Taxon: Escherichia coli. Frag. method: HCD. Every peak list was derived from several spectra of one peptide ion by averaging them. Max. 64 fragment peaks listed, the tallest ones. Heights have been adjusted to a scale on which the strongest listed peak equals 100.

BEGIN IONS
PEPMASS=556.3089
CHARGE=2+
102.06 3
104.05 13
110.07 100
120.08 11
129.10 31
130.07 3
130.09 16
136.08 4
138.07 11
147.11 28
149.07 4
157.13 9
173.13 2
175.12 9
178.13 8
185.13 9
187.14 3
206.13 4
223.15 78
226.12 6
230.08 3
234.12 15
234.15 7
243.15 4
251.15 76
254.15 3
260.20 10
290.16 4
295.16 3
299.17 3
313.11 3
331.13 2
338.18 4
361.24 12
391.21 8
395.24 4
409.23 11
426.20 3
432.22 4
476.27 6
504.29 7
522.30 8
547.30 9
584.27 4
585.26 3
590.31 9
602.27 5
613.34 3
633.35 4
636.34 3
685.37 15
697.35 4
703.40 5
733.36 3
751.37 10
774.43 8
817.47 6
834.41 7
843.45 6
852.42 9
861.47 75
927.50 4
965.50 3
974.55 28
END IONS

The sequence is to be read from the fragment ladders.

The precursor ion at m/z 556.3089 carries charge 2+, so its neutral mass is 1110.603 Da.

y series from the C-terminal end, starting value H2O + H+ (19.018):
y1 147.11: +128.09 = K
y2 260.20: +113.09 = L/I
y3 361.24: +101.04 = T
y4 476.27: +115.03 = D
y5 590.31: +114.04 = N
y6 703.40: +113.09 = L/I
y7 774.43: +71.03 = A
y8 861.47: +87.04 = S
y9 974.55: +113.08 = L/I
Delta mass, final y ion to intact peptide (MH+): 137.06 = H

Take a proton (1.007) as the start and read the b series from the N-terminus:
b2 251.15: +250.14 = a gap that could be H + L/I
b3 338.18: +87.03 = S
b5 522.30: +184.12 = a gap that could be A + L/I
b6 636.34: +114.04 = N
b7 751.37: +115.03 = D
b8 852.42: +101.05 = T
b9 965.50: +113.08 = L/I
The gap from the last b ion to the whole peptide (MH+, less water) is 128.10, which corresponds to K

The peptide that matches is HLSAINDTLK, with a calculated mass of 1110.603 Da. These steps cannot tell L from I.

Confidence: high
Fragment annotation: 110.07 H immonium, 129.10 y1-18, 130.09 y1-17, 147.11 y1, 157.13 internal AI-28, 185.13 internal AI, 223.15 a2, 230.08 internal ND, 251.15 b2, 260.20 y2, 299.17 internal AIN, 313.11 internal NDT-18, 331.13 internal NDT, 338.18 b3, 361.24 y3, 391.21 b4-18, 476.27 y4, 504.29 b5-18, 522.30 b5, 547.30 prec-18^2, 590.31 y5, 636.34 b6, 703.40 y6, 733.36 b7-18, 751.37 b7, 774.43 y7, 834.41 b8-18, 843.45 y8-18, 852.42 b8, 861.47 y8, 965.50 b9, 974.55 y9